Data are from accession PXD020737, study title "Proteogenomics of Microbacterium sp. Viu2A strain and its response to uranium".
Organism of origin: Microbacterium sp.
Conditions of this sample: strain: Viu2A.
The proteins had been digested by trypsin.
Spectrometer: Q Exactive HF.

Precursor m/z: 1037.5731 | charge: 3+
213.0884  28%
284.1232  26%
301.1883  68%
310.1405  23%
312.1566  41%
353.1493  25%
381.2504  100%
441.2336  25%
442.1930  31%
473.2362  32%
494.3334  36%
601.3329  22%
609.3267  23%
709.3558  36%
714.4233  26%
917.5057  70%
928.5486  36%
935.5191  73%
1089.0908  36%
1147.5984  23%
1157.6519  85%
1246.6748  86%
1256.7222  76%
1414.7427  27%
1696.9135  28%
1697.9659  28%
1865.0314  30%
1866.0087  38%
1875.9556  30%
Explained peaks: y3 301.1883, y5 473.2362, y6 601.3329, y7 714.4233, y9 928.5486, y11 1157.6519, y12 1256.7222, y18 1865.0314, b3 284.1232, b5 442.1930, b8 709.3558, b10 935.5191, b12 1147.5984, b13 1246.6748, b15 1414.7427, b10-H2O 917.5057, internal-PD 213.0884, internal-PDV 312.1566, internal-PGII 381.2504, internal-PTEI 441.2336, internal-PGIII 494.3334, internal-PAPTEI 609.3267
Peptide call: APDGTPGIIIPDVPAPTEIVTQTLIKGDGPK
Probability: 90%
Runners-up: none in contention
Mods: none
Calculated mass: 3109.6911 Da
Precursor error: +2.1 ppm